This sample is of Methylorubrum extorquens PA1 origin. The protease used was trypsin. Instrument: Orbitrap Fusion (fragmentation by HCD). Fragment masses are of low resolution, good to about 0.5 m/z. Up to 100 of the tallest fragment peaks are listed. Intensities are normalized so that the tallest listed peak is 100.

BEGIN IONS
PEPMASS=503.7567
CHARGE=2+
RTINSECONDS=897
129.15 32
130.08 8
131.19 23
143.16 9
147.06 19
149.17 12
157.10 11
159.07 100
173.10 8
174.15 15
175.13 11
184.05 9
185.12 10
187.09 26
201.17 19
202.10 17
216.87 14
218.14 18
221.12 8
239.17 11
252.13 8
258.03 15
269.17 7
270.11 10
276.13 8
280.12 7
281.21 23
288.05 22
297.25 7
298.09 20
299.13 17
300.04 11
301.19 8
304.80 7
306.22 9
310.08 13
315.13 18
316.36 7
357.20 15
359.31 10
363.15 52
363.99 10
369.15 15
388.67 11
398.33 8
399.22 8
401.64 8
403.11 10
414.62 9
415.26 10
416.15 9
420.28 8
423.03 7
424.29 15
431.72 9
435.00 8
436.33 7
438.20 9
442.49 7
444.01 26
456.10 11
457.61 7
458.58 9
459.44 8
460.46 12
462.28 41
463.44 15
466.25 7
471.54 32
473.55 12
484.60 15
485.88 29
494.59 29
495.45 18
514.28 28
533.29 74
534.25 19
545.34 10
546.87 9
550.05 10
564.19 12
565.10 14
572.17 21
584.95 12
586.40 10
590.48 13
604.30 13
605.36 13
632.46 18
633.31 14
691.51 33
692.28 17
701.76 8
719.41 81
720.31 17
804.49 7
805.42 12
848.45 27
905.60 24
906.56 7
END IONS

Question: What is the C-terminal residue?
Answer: Lysine (K).

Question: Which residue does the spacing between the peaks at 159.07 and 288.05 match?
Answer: The gap amounts to 128.98; the matching residue is glutamate (E) at residue mass 129.04.

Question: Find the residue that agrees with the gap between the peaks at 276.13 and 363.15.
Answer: The peaks are 87.02 apart, matching serine (S) with residue mass 87.03.

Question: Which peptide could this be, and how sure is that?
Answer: TGESVAVSEK
Confidence: confident, 99%

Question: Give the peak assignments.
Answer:
ion	m/z
b2	159.07
y7	719.41
y5	533.29
y3	363.15
y4	462.28
y1-H2O	129.15
y8	848.45
y9	905.60
b3	288.05
y1	147.06
y5 isotope	534.25
y6	632.46
y7 isotope	720.31
y4 isotope	463.44
b4-H2O	357.20
y3 isotope	363.99
b3-H2O	270.11
b6	545.34
y2	276.13
y9 isotope	906.56